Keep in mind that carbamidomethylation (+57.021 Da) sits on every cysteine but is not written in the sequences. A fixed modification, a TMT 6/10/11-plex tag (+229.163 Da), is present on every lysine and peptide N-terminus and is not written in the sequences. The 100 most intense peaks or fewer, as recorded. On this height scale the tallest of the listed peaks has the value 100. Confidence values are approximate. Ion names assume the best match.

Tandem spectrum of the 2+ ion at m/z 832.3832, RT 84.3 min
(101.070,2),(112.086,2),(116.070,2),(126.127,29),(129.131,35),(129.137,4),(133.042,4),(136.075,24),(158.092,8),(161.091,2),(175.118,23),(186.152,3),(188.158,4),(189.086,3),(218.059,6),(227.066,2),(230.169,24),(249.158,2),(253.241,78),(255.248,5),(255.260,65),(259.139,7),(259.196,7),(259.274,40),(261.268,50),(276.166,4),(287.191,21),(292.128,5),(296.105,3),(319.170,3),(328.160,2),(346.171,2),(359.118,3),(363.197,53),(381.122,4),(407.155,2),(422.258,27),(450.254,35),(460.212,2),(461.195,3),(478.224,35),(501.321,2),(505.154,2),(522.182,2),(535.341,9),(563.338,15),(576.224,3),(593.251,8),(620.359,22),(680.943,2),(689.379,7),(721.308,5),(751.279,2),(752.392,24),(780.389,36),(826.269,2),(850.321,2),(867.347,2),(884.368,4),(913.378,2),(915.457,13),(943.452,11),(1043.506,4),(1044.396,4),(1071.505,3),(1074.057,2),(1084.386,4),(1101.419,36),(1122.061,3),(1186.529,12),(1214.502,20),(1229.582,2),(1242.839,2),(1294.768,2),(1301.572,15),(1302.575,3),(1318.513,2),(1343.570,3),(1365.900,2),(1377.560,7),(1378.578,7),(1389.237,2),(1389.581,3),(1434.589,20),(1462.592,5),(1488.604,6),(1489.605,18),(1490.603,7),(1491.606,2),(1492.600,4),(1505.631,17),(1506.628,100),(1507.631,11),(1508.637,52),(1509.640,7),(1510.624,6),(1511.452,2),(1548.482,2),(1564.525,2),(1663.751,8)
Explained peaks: 175.118 y1+ +R, 276.166 y2+ +T, 363.197 y3+ +S, 478.224 y4+ +D, 593.251 y5+ +D, 721.308 y6+ +Q, 884.368 y7+ +Y, 1044.396 y8+ +C, 1101.419 y9+ +G, 1214.502 y10+ +I, 1377.560 y11+ +Y, 287.191 b1+ +G, 450.254 b2+ +Y, 563.338 b3+ +I, 620.359 b4+ +G, 780.389 b5+ +C, 943.452 b6+ +Y, 1071.505 b7+ +Q, 1186.529 b8+ +D, 1301.572 b9+ +D, 158.092 y1-NH3+, 259.139 y2-NH3+, 346.171 y3-NH3+, 460.212 y4-H2O+, 461.195 y4-NH3+, 576.224 y5-NH3+, 867.347 y7-NH3+, 1084.386 y9-NH3+, 259.196 a1+, 422.258 a2+, 535.341 a3+, 752.392 a5+, 915.457 a6+, 1663.751 prec+, 161.091 int. ST-CO, 189.086 int. ST, 218.059 int. GC, 292.128 int. YQ, 359.118 int. QDD, 381.122 int. GCY, 407.155 int. YQD, 522.182 int. YQDD, 101.070 Imm-Q, 112.086 Imm-R-NH3, 133.042 Imm-C(cam), 136.075 Imm-Y, 230.169 whole tag, 126.127 reporter ion, 129.131 reporter ion, 129.137 reporter ion, 1302.575 b9+ 13C
Match: GYIGCYQDDSTR
Confidence: near certain
Mods: only the fixed ones
Neutral mass: 1662.752 Da
Specificity: one end was not made by the enzyme

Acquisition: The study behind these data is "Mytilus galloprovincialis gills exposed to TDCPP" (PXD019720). This one is from Mytilus galloprovincialis. The sample: run type: fraction series; material: gills; mixed conditions: control, solvent control (acetone) and TDCPP 10 µg/L at 7 and 28 days; extract: high pH reversed-phase peptide fraction; fraction: fraction 5. Enzymatic digestion was performed using trypsin. The spectra were recorded on LTQ Orbitrap Elite.